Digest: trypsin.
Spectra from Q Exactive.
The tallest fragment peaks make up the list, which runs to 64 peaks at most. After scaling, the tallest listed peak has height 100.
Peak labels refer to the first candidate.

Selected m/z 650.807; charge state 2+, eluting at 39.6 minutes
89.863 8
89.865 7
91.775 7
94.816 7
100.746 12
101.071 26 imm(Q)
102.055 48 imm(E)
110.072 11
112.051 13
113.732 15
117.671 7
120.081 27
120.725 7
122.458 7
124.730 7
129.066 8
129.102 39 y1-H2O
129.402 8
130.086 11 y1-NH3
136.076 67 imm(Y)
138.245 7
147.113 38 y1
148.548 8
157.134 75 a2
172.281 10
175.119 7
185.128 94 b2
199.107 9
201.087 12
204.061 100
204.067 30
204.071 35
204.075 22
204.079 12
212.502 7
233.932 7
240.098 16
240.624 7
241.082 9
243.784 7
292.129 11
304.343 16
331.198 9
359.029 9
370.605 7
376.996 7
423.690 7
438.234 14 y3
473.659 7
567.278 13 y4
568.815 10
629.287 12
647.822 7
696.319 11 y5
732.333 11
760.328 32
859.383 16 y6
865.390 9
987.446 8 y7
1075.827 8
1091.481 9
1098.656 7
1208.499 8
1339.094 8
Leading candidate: LAEQYEEYQK
Confidence in the match: high
Modified residues: none | Theoretical neutral mass: 1299.5983 Da | Matched intensity: 41% | Cleavages seen: 7 of 9 | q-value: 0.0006 | Measured neutral mass: 1299.599 Da | Order taken from the database: L1-A2, Y8-Q9